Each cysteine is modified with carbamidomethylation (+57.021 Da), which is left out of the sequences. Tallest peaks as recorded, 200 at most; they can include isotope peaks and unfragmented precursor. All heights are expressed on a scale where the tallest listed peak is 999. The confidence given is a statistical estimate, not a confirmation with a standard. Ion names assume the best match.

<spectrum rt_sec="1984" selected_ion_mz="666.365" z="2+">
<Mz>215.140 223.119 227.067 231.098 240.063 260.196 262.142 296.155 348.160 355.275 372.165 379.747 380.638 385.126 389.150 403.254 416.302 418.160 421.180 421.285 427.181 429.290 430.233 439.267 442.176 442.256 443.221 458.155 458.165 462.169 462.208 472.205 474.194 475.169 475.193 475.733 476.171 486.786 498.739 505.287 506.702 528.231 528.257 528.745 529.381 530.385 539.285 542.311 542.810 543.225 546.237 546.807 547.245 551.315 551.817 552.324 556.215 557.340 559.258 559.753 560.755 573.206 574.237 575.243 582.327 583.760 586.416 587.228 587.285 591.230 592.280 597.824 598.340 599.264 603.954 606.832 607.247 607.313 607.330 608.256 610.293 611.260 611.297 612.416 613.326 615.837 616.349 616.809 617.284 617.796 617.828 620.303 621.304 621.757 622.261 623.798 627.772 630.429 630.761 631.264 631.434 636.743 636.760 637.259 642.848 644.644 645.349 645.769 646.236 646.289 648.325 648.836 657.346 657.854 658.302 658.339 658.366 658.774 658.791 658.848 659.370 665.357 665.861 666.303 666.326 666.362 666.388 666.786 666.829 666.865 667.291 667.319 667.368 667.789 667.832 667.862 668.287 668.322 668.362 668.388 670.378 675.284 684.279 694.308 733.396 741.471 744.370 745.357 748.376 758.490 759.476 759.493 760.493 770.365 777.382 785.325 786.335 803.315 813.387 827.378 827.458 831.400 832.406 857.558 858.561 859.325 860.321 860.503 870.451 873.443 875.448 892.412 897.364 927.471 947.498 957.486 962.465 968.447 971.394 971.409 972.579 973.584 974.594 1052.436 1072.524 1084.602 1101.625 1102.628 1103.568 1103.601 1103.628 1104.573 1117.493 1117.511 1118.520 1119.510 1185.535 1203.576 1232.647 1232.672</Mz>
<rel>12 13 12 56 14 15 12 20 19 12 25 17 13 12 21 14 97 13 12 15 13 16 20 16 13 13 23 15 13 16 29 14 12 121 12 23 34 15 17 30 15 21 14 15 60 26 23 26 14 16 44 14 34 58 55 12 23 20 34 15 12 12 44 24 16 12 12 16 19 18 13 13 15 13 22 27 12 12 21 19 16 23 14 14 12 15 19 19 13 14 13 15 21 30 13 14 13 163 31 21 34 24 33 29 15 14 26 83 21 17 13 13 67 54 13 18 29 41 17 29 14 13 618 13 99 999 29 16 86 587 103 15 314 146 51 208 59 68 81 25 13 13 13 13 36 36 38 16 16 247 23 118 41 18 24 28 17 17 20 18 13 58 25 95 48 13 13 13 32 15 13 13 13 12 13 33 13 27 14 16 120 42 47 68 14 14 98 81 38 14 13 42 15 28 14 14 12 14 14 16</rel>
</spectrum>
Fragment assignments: internal TI = 215.140, b2 = 231.098, y6^2+ = 379.747, y3 = 416.302, internal EDVQ = 472.205, b4 = 475.169, b4 M+1 = 476.171, y4 = 529.381, y4 M+1 = 530.385, y9-H2O^2+ = 542.311, y9-H2O^2+ M+1 = 542.810, a5 = 546.237, y9^2+ = 551.315, y9^2+ M+1 = 551.817, b5 = 574.237, b5 M+1 = 575.243, y10-H2O^2+ = 606.832, y10-H2O^2+ M+1 = 607.330, y5-H2O = 612.416, y10^2+ = 615.837, y5 = 630.429, y5 M+1 = 631.434, precursor-H2O^2+ = 657.346, precursor-H2O^2+ M+1 = 657.854, precursor^2+ = 666.362, b6-H2O = 684.279, y6-NH3 = 741.471, y6 = 758.490, y6 M+1 = 759.493, y6 M+2 = 760.493, b7-H2O = 785.325, b7-H2O M+1 = 786.335, y7 = 857.558, y7 M+1 = 858.561, y8 = 972.579, y8 M+1 = 973.584, y8 M+2 = 974.594, y9-NH3 = 1084.602, y9 = 1101.625, y9 M+1 = 1102.628, y9 M+2 = 1103.628
Peptide call: TEEDVQTILKR
Probability correct: 99%
Close rivals: n/a
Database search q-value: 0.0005
Order not shown by the fragments: L9-R11

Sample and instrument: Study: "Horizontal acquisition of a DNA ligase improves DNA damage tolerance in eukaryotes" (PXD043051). The analysed material came from Adineta vaga. Soluble protein extraction by Dounce lysis, dialysis, FASP tryptic digestion, nanoUHPLC (C18 25 cm) on timsTOF Pro (Bruker) nanoLC-MS/MS. Experimental condition: material: whole animal soluble protein extract. Enzyme: trypsin. The measurements were made on timsTOF Pro.